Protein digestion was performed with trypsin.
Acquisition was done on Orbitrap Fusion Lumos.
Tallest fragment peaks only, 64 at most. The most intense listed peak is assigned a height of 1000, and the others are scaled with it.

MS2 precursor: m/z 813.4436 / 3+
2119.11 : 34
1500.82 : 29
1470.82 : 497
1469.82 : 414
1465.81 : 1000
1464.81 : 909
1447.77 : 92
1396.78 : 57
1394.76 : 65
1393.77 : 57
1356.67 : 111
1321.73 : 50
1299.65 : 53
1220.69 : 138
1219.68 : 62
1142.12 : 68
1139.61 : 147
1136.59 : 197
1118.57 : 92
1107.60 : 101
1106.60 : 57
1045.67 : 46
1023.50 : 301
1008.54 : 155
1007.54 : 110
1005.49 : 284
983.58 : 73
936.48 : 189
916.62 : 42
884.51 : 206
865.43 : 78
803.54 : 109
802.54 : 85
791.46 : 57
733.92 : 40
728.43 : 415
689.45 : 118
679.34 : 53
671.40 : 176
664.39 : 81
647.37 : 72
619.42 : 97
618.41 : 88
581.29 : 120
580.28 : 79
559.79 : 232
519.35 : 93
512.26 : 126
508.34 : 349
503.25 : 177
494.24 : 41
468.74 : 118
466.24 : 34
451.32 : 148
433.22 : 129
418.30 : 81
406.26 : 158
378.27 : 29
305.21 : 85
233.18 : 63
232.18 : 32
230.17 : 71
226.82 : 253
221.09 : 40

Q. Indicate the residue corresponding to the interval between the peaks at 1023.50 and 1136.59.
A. They sit 113.09 apart, and that matches leucine or isoleucine (L/I) (residue mass 113.08).

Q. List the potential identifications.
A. [TMTpro]-INDW[Dioxidation]ASIYGVVGVGYGK[TMTpro]
Match probability: 0.90
Not ruled out: none close

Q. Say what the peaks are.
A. 305.21 intact tag; 418.30 b1; 451.32 y1; 508.34 y2; 647.37 b3; 671.40 y3; 728.43 y4; 865.43 b4; 884.51 y6; 936.48 b5; 983.58 y7; 1005.49 b6-H2O; 1023.50 b6; 1118.57 b7-H2O; 1136.59 b7; 1299.65 b8; 1356.67 b9

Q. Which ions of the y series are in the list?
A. y1, y2, y3, y4, y6 and y7.

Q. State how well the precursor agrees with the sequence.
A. theoretical_mz=813.4452; error=-2.0 ppm.

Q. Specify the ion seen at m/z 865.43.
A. Assignment for m/z 865.43: b4, i.e. the first 4 residues (INDW), charge 1+.

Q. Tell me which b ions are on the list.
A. b1, b3, b4, b5, b6, b7, b8 and b9.